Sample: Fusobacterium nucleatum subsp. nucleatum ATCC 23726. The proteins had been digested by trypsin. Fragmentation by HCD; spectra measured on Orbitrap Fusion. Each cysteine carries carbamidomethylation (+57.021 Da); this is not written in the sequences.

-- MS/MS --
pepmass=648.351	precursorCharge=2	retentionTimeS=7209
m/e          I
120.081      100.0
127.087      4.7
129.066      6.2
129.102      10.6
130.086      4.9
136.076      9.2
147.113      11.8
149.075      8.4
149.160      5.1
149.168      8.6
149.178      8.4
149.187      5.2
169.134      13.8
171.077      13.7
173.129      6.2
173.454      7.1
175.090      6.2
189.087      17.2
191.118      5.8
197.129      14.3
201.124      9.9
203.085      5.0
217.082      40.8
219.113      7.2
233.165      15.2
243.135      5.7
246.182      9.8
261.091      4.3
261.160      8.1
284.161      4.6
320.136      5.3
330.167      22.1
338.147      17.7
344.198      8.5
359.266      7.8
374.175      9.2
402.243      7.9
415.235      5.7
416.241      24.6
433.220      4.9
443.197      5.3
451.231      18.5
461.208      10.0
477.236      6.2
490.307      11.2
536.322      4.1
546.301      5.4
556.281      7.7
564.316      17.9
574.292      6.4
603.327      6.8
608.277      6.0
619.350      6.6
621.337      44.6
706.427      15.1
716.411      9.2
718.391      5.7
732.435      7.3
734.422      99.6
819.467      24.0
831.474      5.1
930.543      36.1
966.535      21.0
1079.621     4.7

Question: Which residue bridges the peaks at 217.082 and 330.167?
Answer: Difference 113.085, in line with leucine or isoleucine (L/I) (residue mass 113.084).

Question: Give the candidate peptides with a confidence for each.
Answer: TDIFSLEMLVK 99%

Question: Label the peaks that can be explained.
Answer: 120.081 (imm. F), 129.102 (y1-H2O), 130.086 (y1-NH3), 147.113 (y1), 189.087 (a2), 217.082 (b2), 246.182 (y2), 330.167 (b3), 359.266 (y3), 374.175 (int. LEM), 461.208 (int. SLEM), 477.236 (b4), 490.307 (y4), 619.350 (y5), 732.435 (y6), 819.467 (y7), 966.535 (y8), 1079.621 (y9)

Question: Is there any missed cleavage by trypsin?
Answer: None present.

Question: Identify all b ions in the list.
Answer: b2, b3 and b4.

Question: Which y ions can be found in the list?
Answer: y1, y2, y3, y4, y5, y6, y7, y8 and y9.

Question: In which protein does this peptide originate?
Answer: Dihydroorotase (pyrC, Q8RG88), residues 337 to 347.